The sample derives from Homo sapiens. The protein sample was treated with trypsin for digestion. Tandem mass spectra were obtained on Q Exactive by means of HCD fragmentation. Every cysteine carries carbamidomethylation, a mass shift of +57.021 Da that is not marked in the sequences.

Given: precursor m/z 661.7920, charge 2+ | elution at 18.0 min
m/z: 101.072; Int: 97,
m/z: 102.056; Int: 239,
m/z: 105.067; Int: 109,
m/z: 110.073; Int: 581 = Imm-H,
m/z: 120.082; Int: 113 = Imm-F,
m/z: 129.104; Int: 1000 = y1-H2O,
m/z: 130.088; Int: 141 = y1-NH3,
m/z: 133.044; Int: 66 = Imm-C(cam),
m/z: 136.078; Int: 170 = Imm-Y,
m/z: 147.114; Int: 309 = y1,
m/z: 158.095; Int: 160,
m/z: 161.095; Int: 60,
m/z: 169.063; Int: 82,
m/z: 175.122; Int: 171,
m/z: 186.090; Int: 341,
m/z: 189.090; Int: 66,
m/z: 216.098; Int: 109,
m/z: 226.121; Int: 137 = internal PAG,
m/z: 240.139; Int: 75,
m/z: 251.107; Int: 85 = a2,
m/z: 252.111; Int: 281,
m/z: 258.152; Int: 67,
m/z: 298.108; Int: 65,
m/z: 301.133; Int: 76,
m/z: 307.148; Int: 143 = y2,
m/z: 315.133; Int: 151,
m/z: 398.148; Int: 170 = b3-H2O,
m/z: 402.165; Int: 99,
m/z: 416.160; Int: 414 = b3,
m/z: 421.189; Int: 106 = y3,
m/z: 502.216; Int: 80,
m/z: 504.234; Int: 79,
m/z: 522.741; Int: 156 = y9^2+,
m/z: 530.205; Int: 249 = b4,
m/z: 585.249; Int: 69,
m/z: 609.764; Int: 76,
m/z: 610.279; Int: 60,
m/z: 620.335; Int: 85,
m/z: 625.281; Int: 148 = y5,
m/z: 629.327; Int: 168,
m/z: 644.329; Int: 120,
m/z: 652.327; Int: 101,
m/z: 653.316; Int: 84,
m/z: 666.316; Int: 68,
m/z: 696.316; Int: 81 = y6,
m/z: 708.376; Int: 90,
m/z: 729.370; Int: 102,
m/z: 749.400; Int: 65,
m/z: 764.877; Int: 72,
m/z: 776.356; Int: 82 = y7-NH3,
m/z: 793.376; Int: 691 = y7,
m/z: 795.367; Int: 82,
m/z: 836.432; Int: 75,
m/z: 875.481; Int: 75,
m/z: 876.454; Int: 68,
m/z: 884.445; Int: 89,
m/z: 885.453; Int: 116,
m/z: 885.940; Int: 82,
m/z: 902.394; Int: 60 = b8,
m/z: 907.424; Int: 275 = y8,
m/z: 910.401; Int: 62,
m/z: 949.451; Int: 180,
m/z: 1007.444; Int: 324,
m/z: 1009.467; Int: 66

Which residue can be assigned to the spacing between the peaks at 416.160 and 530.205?
The match is asparagine (N): gap 114.045, residue mass 114.043.

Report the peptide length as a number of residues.
Its length is 11 residues.

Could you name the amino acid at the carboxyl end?
K, lysine.

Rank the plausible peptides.
DYHNPAGFNCK (secure)

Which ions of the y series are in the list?
y1, y2, y3, y5, y6, y7, y8 and y9.